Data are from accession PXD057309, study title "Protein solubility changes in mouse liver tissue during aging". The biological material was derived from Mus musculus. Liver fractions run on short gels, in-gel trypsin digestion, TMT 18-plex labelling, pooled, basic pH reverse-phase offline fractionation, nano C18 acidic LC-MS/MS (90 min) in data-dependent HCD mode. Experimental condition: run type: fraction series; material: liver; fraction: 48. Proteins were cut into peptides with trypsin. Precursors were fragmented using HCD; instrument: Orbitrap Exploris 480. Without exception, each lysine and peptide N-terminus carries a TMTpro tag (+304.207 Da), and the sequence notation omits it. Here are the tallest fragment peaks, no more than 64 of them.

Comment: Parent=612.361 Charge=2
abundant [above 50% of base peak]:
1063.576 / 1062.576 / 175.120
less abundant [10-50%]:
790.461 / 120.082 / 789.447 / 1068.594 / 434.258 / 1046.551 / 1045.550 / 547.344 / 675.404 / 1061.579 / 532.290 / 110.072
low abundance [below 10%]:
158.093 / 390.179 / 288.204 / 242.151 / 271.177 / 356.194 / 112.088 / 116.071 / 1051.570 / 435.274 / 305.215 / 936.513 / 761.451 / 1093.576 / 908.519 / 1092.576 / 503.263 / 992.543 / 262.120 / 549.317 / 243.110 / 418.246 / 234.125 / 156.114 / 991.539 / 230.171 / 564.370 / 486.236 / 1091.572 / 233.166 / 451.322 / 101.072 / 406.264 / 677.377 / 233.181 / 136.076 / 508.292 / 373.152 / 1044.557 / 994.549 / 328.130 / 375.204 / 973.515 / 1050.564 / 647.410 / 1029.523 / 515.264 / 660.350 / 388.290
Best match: ELQNFLR
Confidence: 0.99
Elemental formula: C49[13C]7H91N13[15N]2O15 | Monoisotopic mass: 1222.6995 Da | Share of listed intensity explained: 47% | Backbone bonds with an ion: 6 of 6 | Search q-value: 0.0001 | Residues whose order the peaks leave open: none
Assignments: imm. Q (101.072), imm. R-NH3 (112.088), imm. F (120.082), y1-NH3 (158.093), y1 (175.120), y2-NH3 (271.177), y2 (288.204), cleaved tag (305.215), internal LQN (356.194), internal NFL (375.204), internal QNF (390.179), a1 (406.264), y3-NH3 (418.246), b1 (434.258), y3 (435.274), internal LQNF (503.263), y4-NH3 (532.290), b2 (547.344), y4 (549.317), a3 (647.410), y5-NH3 (660.350), b3 (675.404), y5 (677.377), a4 (761.451), b4 (789.447), y6 (790.461), a5 (908.519), b5 (936.513)